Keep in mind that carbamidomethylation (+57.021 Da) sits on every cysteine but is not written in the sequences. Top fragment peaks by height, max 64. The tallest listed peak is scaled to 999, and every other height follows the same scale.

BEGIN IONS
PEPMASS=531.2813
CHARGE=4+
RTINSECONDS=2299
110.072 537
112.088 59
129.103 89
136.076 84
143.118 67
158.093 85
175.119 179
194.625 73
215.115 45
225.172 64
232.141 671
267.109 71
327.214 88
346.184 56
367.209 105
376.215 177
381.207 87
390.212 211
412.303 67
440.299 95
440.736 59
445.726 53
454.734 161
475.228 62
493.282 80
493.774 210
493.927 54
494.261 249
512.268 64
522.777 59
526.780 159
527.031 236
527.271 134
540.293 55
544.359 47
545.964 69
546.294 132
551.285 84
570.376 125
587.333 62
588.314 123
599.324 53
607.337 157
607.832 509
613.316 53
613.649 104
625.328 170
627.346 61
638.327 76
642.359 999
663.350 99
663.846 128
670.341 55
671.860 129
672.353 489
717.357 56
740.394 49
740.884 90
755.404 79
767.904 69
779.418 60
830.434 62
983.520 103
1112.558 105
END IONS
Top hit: RLGLSDHEIDRLELQN[Deamidated]GR
Confidence: fairly high
Other contenders: RLGLSDHEIDRLELQ[Deamidated]NGR, very low
The site of the modification is ambiguous.
Mods: deamidation on N16
Molecular formula: C88H148N30O31
Theoretical neutral mass: 2121.0927 Da
Precursor mass error: +1.6 ppm
Intensity explained: 72%
Backbone bonds with an ion: 13 of 17
Marked peaks, assuming the first:
175.119 y1
232.141 y2
475.228 y4
588.314 y5
717.357 y6
830.434 y7
493.774 y8(2+)
551.285 y9(2+)
607.832 y10(2+)
672.353 y11(2+)
740.884 y12(2+)
494.261 y12(3+)
327.214 b3
440.299 b4
642.359 b6
779.418 b7
390.212 b7(2+)
454.734 b8(2+)
767.904 b13(2+)
512.268 b13(3+)
158.093 y1-17
215.115 y2-17
663.350 y11-18(2+)
625.328 b6-17
381.207 b7-18(2+)
445.726 b8-18(2+)
638.327 b11-17(2+)
412.303 a4
526.780 p-18(4+)
527.031 p-17(4+)
267.109 int. HE
110.072 imm H
112.088 imm R-17
663.846 y11-18(2+)+i

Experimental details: The origin of the sample is Homo sapiens. Protease for the digest: trypsin. Precursors were fragmented using HCD.